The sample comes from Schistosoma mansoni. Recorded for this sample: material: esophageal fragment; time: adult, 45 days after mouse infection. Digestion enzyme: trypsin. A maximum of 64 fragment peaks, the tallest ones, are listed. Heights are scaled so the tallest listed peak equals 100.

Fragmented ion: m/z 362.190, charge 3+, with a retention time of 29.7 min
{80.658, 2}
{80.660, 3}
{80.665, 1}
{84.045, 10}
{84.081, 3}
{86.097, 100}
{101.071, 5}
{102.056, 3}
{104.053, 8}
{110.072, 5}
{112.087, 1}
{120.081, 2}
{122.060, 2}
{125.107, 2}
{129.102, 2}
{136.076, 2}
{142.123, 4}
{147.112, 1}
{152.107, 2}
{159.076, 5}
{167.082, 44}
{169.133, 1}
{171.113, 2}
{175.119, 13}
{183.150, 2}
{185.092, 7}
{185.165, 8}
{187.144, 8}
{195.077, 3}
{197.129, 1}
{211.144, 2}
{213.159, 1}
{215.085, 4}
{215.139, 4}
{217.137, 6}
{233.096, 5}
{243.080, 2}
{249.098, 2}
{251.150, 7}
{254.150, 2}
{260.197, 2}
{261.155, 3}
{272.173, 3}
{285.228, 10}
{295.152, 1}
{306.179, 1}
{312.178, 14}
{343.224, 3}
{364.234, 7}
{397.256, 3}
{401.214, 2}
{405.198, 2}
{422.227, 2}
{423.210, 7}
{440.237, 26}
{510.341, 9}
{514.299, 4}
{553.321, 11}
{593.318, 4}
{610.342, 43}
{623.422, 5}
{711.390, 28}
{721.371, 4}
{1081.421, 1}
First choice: EMLTGLQHR
Chance of being right: 0.99
From protein: Major egg antigen (A0A5K4F2D7)
Residues: 29-37
Protein's organism: Schistosoma mansoni
Residues the ladder does not order: E1-L3
Annotated peaks: 84.045 immonium E-H2O | 86.097 immonium L/I | 101.071 immonium Q | 102.056 a1 | 104.053 immonium M | 110.072 immonium H | 112.087 immonium R-NH3 | 159.076 TG internal | 171.113 GL internal | 175.119 y1 | 187.144 LT-CO internal | 197.129 LT-H2O internal | 215.139 LT internal | 233.096 a2 | 243.080 b2-H2O | 295.152 y2-NH3 | 312.178 y2 | 422.227 y3-H2O | 423.210 y3-NH3 | 440.237 y3 | 553.321 y4 | 593.318 y5-NH3 | 610.342 y5 | 711.390 y6